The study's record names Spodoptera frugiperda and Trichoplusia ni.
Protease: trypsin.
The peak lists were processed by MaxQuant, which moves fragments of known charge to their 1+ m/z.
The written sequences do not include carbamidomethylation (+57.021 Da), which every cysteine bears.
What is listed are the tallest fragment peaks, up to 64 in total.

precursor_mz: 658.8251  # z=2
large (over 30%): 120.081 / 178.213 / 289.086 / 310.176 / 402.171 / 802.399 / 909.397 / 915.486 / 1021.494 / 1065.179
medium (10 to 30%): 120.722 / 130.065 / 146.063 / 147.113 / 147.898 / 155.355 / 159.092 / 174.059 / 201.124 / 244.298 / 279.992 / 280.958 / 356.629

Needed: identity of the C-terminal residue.
Lysine (K).

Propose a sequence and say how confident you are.
- [+42.0106]-MDLLSELYYK (confidence 95%)

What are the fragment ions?
y6 (802.40), b3 (402.17), b2 (289.09), y7 (915.49), y2 (310.18), LS internal (201.12), b1 (174.06), a1 (146.06), y1 (147.11)

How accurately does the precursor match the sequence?
A theoretical m/z of 658.8258 puts the error at -1.0 ppm.

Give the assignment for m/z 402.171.
That's b3 at m/z 402.171, in other words the first 3 residues (MDL), charge 1+.

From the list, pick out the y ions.
y1, y2, y6 and y7.